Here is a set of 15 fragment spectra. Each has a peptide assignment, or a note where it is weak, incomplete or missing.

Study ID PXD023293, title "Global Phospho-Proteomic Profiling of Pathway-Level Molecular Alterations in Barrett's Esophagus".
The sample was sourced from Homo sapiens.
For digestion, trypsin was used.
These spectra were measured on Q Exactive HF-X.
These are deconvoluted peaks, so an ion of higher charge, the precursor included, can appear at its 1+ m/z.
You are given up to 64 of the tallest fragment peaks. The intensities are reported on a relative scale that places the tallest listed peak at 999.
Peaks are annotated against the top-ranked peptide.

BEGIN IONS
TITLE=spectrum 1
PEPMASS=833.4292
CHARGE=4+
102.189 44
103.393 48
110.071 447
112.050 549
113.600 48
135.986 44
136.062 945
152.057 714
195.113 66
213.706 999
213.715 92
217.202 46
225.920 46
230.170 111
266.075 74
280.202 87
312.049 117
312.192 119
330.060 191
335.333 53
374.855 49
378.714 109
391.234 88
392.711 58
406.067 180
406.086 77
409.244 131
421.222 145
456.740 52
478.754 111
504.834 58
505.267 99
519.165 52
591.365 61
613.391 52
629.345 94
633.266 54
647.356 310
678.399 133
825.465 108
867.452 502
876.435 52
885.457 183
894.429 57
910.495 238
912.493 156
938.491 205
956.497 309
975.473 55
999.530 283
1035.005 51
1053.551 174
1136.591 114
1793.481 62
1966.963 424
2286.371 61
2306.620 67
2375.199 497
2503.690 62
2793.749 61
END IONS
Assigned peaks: y3 (591.365), y4 (678.399), y5 (825.465), y6 (912.493), y7 (999.530), y8 (1136.591), y17 (1966.963), y21 (2375.199), b5 (647.356), b6^2 (392.711), b7 (885.457), b8 (956.497), b8^2 (478.754), b9 (1053.551), y17-NH3^2 (975.473), b5-H2O (629.345), b7-H2O (867.452), b8-H2O (938.491), internal-PP (195.113), internal-PIT (312.192), internal-PPIT (409.244), immonium H (110.071), whole tag (230.170)
Shortlist: {"(+229.16)-ATGSTHTAPPITPTTSGTSQAHSSFSTNK(+229.16)": "90%"}
Modified residues: a TMT 6/10/11-plex tag on the N-terminus and a TMT 6/10/11-plex tag on K29 | Share of listed intensity explained: 44% | Stretches of unproven order: A1-T5, P10-T12, P13-A21, T27-K29

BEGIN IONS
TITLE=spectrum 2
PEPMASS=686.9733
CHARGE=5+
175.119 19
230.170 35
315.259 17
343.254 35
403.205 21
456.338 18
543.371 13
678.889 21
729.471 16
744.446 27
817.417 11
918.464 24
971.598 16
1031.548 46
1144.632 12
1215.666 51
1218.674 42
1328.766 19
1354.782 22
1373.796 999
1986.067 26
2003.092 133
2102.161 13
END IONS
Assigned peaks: y1 (175.119), y15 (2003.092), y16 (2102.161), b3 (543.371), b5 (744.446), y15-NH3 (1986.067), whole tag (230.170)
Shortlist: {"(+229.16)-SLLSNVEGDNAVPMQHNNRPTQPLK(+229.16)GR": "60%"}

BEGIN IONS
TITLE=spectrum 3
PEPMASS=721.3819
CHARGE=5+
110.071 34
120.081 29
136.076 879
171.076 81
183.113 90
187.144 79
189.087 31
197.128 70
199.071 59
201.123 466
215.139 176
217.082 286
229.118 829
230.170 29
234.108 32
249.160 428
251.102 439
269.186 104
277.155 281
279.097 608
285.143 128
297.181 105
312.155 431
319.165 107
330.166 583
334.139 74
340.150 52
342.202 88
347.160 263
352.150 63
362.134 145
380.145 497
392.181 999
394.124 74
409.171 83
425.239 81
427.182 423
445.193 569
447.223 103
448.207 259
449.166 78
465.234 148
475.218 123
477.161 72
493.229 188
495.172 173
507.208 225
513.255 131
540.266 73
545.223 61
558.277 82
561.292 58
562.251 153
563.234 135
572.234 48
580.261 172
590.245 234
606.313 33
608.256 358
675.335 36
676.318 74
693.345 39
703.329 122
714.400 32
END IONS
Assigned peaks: b5 (714.400), immonium H (110.071), immonium Y (136.076), whole tag (230.170)
Shortlist: {"(+229.16)-QAEGVLSSQEYVLSHTEMPGTLQAADAAIK(+229.16)": "60%", "(+229.16)-TYEEGLK(+229.16)HEANNPQLK(+229.16)EGLQNM(+15.99)EAR": "5%"}
More than one sequence is compatible with the scan.

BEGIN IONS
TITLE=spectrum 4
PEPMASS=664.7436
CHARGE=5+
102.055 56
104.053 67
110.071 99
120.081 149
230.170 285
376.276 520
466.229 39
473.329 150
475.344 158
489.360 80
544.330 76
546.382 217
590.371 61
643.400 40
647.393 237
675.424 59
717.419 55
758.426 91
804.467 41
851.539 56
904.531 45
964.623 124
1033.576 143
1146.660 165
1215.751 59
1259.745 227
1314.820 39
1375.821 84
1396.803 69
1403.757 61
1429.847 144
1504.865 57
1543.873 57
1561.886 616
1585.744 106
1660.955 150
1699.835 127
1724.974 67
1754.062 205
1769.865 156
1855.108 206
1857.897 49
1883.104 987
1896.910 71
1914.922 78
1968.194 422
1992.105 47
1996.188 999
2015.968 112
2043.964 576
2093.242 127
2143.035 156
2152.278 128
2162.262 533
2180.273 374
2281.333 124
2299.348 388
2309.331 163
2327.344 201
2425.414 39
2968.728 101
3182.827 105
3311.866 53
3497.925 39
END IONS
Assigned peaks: y1 (376.276), y2 (475.344), y3 (590.371), y4 (647.393), b11 (1585.744), b13 (1769.865), immonium E (102.055), immonium M (104.053), immonium H (110.071), immonium F (120.081), whole tag (230.170)
Shortlist: {"(+229.16)-C(+57.02)ELAFLHTSHC(+57.02)LASGEVMISSLGDVK(+229.16)": "60%"}

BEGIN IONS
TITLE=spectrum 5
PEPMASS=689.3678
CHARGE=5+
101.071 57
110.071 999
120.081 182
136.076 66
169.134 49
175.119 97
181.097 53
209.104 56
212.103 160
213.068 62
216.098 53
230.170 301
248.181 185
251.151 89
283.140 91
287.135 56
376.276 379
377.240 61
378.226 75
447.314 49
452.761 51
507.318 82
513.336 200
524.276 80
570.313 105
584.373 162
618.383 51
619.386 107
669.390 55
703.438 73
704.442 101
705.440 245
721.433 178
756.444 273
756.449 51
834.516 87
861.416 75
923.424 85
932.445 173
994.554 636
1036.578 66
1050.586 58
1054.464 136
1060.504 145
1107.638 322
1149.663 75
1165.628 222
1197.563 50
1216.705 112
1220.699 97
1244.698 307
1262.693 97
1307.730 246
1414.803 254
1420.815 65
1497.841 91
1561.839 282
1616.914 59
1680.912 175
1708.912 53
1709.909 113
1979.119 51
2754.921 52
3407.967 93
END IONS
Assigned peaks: y1 (175.119), y7 (861.416), y8 (932.445), y9 (1060.504), y10 (1197.563), b4 (669.390), b7 (994.554), b8 (1107.638), b9 (1244.698), b11 (1414.803), b12 (1561.839), b13 (1708.912), b13^3 (570.313), y2-NH3 (287.135), b12-CH4SO (1497.841), a9 (1216.705), a13 (1680.912), internal-LH (251.151), immonium Q (101.071), immonium H (110.071), immonium F (120.081), whole tag (230.170)
Shortlist: {"(+229.16)-GRPEPLDLHLGM(+15.99)FLPTLLHQATAEQQER": "90%"}
Modified residues: a TMT 6/10/11-plex tag on the N-terminus and oxidation on M12 | Share of listed intensity explained: 50% | Stretches of unproven order: G1-E4, P5-D7, L10-G11, L14-L18, T22-E27

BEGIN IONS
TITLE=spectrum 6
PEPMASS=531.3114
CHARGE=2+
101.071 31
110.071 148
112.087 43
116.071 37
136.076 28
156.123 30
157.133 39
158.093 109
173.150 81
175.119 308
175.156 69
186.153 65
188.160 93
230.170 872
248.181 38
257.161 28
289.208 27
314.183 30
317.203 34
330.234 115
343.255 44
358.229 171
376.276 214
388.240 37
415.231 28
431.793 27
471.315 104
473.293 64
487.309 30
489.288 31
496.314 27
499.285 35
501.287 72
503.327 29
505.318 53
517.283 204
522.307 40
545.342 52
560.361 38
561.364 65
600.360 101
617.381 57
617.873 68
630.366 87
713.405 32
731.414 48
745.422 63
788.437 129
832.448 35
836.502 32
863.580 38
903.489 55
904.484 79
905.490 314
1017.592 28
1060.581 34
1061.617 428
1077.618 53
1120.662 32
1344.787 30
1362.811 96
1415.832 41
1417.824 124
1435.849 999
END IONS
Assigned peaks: y1 (175.119), y5 (545.342), y7 (745.422), b1 (317.203), b2 (388.240), b3 (517.283), b4 (630.366), b5 (731.414), b6 (788.437), y1-NH3 (158.093), y2-NH3 (257.161), y3-NH3 (314.183), y4-NH3 (415.231), b5-H2O (713.405), a1 (289.208), a3 (489.288), precursor-H2O^2 (522.307), precursor (1061.617), immonium R-NH3 (112.087), whole tag (230.170)
Shortlist: {"(+229.16)-SAEITGVR": "99%"}
Modified residues: a TMT 6/10/11-plex tag on the N-terminus | Share of listed intensity explained: 40% | Stretches of unproven order: none

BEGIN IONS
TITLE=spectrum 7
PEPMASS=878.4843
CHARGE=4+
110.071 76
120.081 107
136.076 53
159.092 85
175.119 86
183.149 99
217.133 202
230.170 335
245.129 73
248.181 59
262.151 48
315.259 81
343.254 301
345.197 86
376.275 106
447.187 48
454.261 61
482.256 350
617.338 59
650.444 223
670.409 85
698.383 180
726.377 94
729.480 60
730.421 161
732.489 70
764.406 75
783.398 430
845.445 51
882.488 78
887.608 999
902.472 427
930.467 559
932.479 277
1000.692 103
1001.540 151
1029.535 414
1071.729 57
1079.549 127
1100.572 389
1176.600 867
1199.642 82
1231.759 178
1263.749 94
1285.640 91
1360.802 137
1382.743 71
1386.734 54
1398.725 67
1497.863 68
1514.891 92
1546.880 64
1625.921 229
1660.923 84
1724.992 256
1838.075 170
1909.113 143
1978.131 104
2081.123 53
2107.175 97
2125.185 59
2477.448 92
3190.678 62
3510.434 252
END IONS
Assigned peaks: y1 (175.119), y2 (262.151), y5 (617.338), y6 (730.421), y7 (845.445), y8 (932.479), y9 (1079.549), y10 (1176.600), y12 (1386.734), b1 (343.254), b4 (650.444), b10 (1263.749), b11 (1360.802), b12 (1497.863), b13 (1625.921), b14 (1724.992), b15 (1838.075), b16 (1909.113), b18 (2125.185), b5-H2O (729.480), b17-H2O (1978.131), b18-H2O (2107.175), a1 (315.259), internal-PFSD (447.187), immonium H (110.071), immonium F (120.081), whole tag (230.170)
Shortlist: {"(+229.16)-LPPLPSLTSQPHQVLASEPIPFSDLQQVSR": "99%"}
Modified residues: a TMT 6/10/11-plex tag on the N-terminus | Share of listed intensity explained: 40% | Stretches of unproven order: P2-L4, P5-Q10, S17-E18, P19-I20, Q26-V28

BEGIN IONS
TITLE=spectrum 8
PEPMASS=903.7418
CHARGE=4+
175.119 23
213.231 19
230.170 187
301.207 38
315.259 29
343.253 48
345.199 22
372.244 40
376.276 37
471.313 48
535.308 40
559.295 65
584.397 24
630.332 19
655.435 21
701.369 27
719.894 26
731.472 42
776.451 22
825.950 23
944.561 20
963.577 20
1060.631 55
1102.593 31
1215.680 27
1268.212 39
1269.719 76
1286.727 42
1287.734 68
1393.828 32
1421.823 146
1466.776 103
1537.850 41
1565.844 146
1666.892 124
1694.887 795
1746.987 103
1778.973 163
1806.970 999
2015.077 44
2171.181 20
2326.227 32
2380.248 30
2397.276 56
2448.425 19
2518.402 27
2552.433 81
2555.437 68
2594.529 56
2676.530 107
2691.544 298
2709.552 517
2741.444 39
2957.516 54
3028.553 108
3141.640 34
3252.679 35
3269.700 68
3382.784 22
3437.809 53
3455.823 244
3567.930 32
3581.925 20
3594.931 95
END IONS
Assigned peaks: y1 (175.119), y4 (731.472), y7 (1060.631), y9 (1286.727), y16 (2015.077), y17 (2171.181), y19 (2397.276), y23 (2741.444), y25 (2957.516), y26 (3028.553), y27 (3141.640), y28 (3269.700), b1 (343.253), b2 (471.313), b3 (584.397), b4 (655.435), b9 (1102.593), b10 (1215.680), b20 (2326.227), b28 (3437.809), y19-NH3 (2380.248), y28-NH3 (3252.679), a1 (315.259), whole tag (230.170)
Shortlist: {"(+229.16)-IQIASESSGIPERPC(+57.02)VLTGTPESIEQAK(+229.16)R": "90%"}
Modified residues: a TMT 6/10/11-plex tag on the N-terminus, carbamidomethylation on C15 and a TMT 6/10/11-plex tag on K28 | Share of listed intensity explained: 19% | Stretches of unproven order: S5-E6, S7-G9, P11-E12, P14-T20, P21-E22, S23-E25, Q26-K28

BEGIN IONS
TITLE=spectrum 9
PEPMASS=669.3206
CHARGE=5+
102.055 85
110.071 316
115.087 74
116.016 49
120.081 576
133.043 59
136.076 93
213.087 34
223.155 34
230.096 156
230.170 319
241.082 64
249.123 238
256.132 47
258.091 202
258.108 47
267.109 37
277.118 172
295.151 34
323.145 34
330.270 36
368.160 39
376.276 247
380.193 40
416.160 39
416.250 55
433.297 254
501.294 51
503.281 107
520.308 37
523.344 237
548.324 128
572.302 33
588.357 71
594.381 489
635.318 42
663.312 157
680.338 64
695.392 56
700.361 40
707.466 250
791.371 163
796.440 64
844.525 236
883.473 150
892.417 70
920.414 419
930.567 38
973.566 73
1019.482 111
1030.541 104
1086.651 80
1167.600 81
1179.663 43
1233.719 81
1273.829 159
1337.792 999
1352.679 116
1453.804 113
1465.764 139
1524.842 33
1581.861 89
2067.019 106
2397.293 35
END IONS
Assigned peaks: y1 (376.276), y2 (433.297), y3 (548.324), y4 (695.392), y5 (796.440), y6 (883.473), y7 (1030.541), y8 (1167.600), y11 (1352.679), y12 (1465.764), y18 (2067.019), b1 (416.250), b2 (503.281), b3 (663.312), b4 (791.371), b5 (920.414), b6 (1019.482), a3 (635.318), a5 (892.417), internal-PGT (256.132), internal-GGAH (323.145), internal-C(+57.02)PGT (416.160), immonium E (102.055), immonium H (110.071), immonium F (120.081), immonium C(cam) (133.043), whole tag (230.170)
Shortlist: {"(+229.16)-WSC(+57.02)QEVPC(+57.02)PGTC(+57.02)SVLGGAHFSTFDGK(+229.16)": "99%"}
Modified residues: a TMT 6/10/11-plex tag on the N-terminus, carbamidomethylation on C3, carbamidomethylation on C8, carbamidomethylation on C12 and a TMT 6/10/11-plex tag on K26 | Share of listed intensity explained: 47% | Stretches of unproven order: P7-C8, P9-V14, G16-A18

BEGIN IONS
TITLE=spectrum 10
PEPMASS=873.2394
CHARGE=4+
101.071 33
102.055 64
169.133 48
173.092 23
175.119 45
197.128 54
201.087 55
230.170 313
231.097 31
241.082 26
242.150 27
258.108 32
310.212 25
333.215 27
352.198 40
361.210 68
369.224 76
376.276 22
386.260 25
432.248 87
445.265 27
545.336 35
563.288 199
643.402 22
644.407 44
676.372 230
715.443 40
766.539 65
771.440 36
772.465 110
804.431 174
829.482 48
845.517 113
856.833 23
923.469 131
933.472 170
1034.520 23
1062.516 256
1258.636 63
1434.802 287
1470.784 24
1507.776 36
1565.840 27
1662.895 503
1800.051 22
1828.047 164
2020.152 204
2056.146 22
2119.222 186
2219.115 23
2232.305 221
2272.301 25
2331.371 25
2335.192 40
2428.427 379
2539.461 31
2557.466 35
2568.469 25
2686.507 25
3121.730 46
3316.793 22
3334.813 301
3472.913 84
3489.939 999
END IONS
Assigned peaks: y1 (175.119), y3 (369.224), y8 (923.469), y11 (1434.802), y12 (1565.840), y13 (1662.895), y14 (2020.152), y15 (2119.222), y16 (2232.305), y17 (2331.371), y18 (2428.427), y19 (2557.466), y20 (2686.507), b1 (361.210), b2 (432.248), b3 (563.288), b4 (676.372), b5 (804.431), b6 (933.472), b7 (1062.516), b9 (1258.636), b11 (1470.784), b12 (1828.047), b14 (2056.146), b22 (3121.730), y3-NH3 (352.198), y19-H2O (2539.461), a1 (333.215), a7 (1034.520), a12 (1800.051), precursor (3489.939), internal-PV-CO (169.133), internal-PV (197.128), internal-LQ (242.150), internal-QE (258.108), internal-PVI (310.212), internal-PVIVK(+229.16) (766.539), immonium Q (101.071), immonium E (102.055), whole tag (230.170)
Shortlist: {"(+229.16)-MAMLQEEPVIVK(+229.16)PMPGK(+229.16)PNTQNPPR": "99%"}
Modified residues: a TMT 6/10/11-plex tag on the N-terminus, a TMT 6/10/11-plex tag on K12 and a TMT 6/10/11-plex tag on K17 | Share of listed intensity explained: 81% | Stretches of unproven order: P15-K17, P18-N22

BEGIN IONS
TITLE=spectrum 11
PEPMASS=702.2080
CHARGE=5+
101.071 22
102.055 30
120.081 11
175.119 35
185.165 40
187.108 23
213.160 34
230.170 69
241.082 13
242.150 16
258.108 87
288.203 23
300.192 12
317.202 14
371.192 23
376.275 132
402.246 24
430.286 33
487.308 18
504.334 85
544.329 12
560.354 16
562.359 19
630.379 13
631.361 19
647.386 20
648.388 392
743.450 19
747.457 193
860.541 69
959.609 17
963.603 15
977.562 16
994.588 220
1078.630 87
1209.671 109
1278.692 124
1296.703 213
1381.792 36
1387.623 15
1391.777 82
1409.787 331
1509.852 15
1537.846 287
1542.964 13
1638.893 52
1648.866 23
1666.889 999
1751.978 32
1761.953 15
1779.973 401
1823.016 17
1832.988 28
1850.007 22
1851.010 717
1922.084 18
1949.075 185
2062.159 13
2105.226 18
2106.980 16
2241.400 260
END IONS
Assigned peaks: y1 (376.275), y10 (1542.964), b5 (743.450), y25-NH3^2 (1537.846), immonium Q (101.071), immonium E (102.055), immonium F (120.081), whole tag (230.170)
Shortlist: {"(+229.16)-VSVVEPGNFIAATSLYSPESIQAIAK(+229.16)K(+229.16)": "60%"}

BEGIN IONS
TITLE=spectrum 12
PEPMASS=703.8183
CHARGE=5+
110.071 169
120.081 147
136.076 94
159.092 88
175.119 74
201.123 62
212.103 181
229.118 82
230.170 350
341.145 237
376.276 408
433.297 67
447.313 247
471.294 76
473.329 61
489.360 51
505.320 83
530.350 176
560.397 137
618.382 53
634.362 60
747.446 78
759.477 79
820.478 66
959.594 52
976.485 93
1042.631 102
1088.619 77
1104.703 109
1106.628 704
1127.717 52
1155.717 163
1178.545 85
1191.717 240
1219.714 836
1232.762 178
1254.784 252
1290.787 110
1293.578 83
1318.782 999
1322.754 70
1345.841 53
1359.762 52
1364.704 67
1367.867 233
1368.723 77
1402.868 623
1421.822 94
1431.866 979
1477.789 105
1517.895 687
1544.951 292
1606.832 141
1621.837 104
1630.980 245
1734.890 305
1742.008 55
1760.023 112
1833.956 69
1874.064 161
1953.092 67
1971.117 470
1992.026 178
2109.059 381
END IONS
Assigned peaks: y1 (376.276), y2 (505.320), y3 (634.362), y4 (747.446), y5 (1104.703), y6 (1232.762), y7 (1345.841), y8 (1402.868), y9 (1517.895), y10 (1630.980), y11 (1760.023), y12 (1874.064), y13 (1971.117), b3 (759.477), b5 (959.594), b6 (1106.628), b7 (1219.714), b8 (1318.782), b9 (1431.866), b10 (1544.951), y11-H2O (1742.008), y13-H2O (1953.092), b5-H2O^2 (471.294), b6-CH4SO (1042.631), b6-H2O (1088.619), b7-CH4SO (1155.717), b8-CH4SO (1254.784), b9-CH4SO (1367.867), a7 (1191.717), a8 (1290.787), internal-LS (201.123), internal-PN (212.103), internal-DL (229.118), internal-PNE (341.145), whole tag (230.170)
Shortlist: {"(+229.16)-GK(+229.16)DLSM(+15.99)IVLLPNEIDGLQK(+229.16)LEEK(+229.16)": "99%"}
Modified residues: a TMT 6/10/11-plex tag on the N-terminus, a TMT 6/10/11-plex tag on K2, oxidation on M6, a TMT 6/10/11-plex tag on K19 and a TMT 6/10/11-plex tag on K23 | Share of listed intensity explained: 74% | Stretches of unproven order: G1-D3, L4-S5

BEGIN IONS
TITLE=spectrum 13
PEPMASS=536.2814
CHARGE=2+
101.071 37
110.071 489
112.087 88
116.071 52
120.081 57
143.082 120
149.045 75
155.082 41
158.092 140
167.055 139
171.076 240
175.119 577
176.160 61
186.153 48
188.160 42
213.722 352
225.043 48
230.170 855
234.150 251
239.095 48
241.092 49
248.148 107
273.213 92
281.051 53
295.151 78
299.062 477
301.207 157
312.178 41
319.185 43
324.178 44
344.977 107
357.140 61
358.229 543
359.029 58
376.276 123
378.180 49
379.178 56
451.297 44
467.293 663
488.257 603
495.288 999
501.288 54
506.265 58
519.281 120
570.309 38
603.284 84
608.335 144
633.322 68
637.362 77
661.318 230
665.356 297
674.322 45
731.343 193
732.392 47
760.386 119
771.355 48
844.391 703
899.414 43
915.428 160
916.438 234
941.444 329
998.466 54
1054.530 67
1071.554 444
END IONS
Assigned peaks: y1 (175.119), y2 (312.178), y6 (771.355), b1 (301.207), b3 (501.288), b4 (661.318), b5 (760.386), y1-NH3 (158.092), y2-NH3 (295.151), a1 (273.213), a4 (633.322), a5 (732.392), precursor (1071.554), immonium H (110.071), immonium R-NH3 (112.087), whole tag (230.170)
Shortlist: {"(+229.16)-AAEC(+57.02)VHR": "95%"}
Modified residues: a TMT 6/10/11-plex tag on the N-terminus and carbamidomethylation on C4 | Share of listed intensity explained: 30% | Stretches of unproven order: A2-E3

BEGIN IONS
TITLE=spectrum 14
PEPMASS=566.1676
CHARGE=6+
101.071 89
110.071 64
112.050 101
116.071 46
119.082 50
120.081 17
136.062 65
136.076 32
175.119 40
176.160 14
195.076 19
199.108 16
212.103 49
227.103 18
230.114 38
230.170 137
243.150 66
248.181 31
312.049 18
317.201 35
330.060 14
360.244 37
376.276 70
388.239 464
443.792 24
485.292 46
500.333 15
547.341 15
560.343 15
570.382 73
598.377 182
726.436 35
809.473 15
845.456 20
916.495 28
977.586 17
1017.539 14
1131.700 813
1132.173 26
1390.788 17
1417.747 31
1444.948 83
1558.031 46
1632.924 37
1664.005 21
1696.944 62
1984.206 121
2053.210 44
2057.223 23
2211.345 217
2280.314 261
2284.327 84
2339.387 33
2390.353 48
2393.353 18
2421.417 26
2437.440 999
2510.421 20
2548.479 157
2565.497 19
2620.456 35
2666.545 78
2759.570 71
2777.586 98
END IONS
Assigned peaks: y1 (376.276), y6 (1444.948), y7 (1558.031), y11 (1984.206), y13 (2211.345), y15 (2437.440), y16 (2565.497), y17 (2666.545), b1 (317.201), b2 (388.239), b3 (485.292), b4 (598.377), b5 (726.436), y16-NH3 (2548.479), y18-NH3 (2777.586), b6-H2O (809.473), a2 (360.244), a4 (570.382), internal-PE-CO (199.108), internal-QT-H2O (212.103), internal-PE (227.103), internal-QT (230.114), immonium Q (101.071), whole tag (230.170)
Shortlist: {"(+229.16)-SAPIQTQPEARPEAELPK(+229.16)K(+229.16)QEK(+229.16)": "99%"}
Modified residues: a TMT 6/10/11-plex tag on the N-terminus, a TMT 6/10/11-plex tag on K18, a TMT 6/10/11-plex tag on K19 and a TMT 6/10/11-plex tag on K22 | Share of listed intensity explained: 57% | Stretches of unproven order: P8-E9, A10-R11, P12-E15, P17-E21

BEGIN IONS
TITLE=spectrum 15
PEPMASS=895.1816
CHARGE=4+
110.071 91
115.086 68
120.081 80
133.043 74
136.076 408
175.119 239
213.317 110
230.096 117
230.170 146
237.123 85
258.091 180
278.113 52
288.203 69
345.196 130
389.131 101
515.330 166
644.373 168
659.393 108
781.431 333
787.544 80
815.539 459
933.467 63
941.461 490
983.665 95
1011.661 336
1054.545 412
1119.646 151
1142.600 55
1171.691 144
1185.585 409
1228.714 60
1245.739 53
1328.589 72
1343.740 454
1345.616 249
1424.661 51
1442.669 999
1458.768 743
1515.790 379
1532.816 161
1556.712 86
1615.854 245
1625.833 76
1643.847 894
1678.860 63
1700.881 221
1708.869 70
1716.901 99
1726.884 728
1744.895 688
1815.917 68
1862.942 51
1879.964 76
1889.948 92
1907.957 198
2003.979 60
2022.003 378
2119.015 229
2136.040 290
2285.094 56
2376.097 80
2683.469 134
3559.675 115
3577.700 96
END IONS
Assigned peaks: y1 (175.119), y2 (288.203), y4 (515.330), y5 (644.373), y6 (781.431), y7 (941.461), y8 (1054.545), y9 (1185.585), y10 (1345.616), y11 (1442.669), y12 (1556.712), b1 (345.196), b3 (815.539), b5 (1011.661), b6 (1171.691), b7 (1228.714), b8 (1343.740), b9 (1458.768), b10 (1515.790), b11 (1643.847), b12 (1744.895), b13 (1907.957), b14 (2022.003), b15 (2136.040), y10-NH3 (1328.589), y11-H2O (1424.661), b11-H2O (1625.833), b12-H2O (1726.884), b13-H2O (1889.948), b14-H2O (2003.979), b15-NH3 (2119.015), b17-NH3 (2376.097), a3 (787.544), a5 (983.665), a11 (1615.854), a12 (1716.901), a13 (1879.964), precursor (3577.700), internal-PC(+57.02)-CO (230.096), internal-PC(+57.02) (258.091), internal-YN (278.113), internal-PC(+57.02)M (389.131), immonium H (110.071), immonium C(cam) (133.043), immonium Y (136.076), whole tag (230.170)
Shortlist: {"(+229.16)-DLK(+229.16)PVC(+57.02)GDDGQTYNNPC(+57.02)MLC(+57.02)HENLIR": "99%"}
Modified residues: a TMT 6/10/11-plex tag on the N-terminus, a TMT 6/10/11-plex tag on K3, carbamidomethylation on C6, carbamidomethylation on C17 and carbamidomethylation on C20 | Share of listed intensity explained: 88% | Stretches of unproven order: L2-K3, P4-V5, N23-L24